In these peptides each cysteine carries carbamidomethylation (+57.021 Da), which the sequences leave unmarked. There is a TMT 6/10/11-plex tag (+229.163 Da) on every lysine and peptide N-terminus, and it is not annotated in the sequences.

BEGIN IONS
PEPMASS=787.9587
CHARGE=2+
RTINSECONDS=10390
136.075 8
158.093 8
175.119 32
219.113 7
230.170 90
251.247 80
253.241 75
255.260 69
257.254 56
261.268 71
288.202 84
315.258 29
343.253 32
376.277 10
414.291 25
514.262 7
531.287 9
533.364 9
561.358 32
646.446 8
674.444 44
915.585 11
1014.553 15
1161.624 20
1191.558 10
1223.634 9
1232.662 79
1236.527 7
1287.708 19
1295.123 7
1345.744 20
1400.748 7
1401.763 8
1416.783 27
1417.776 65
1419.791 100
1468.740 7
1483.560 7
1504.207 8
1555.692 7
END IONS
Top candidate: IAFLLQEQDLR 99%
Mods: only the fixed ones | Molecular formula: C69[13C]4H120N17[15N]O20 | Share of listed intensity explained: 45% | Precursor neutral mass: 1573.903 Da | Order not fixed by the main ion series: L5-Q6, Q8-D9
What each peak is: y_1-17 = 158.093, y_1 = 175.119, cleaved tag = 230.170, y_2 = 288.202, a_1 = 315.258, b_1 = 343.253, b_2 = 414.291, y_4-17 = 514.262, y_4 = 531.287, a_3 = 533.364, b_3 = 561.358, a_4 = 646.446, b_4 = 674.444, b_6 = 915.585, y_8 = 1014.553, y_9 = 1161.624, y_10 = 1232.662, b_9 = 1287.708

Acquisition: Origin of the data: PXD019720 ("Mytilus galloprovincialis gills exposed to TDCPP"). The sample was sourced from Mytilus galloprovincialis. Sample details: run type: fraction series; material: gills; mixed conditions: control, solvent control (acetone) and TDCPP 10 µg/L at 7 and 28 days; extract: high pH reversed-phase peptide fraction; fraction: fraction 6. enzyme=trypsin. Spectra from LTQ Orbitrap Elite.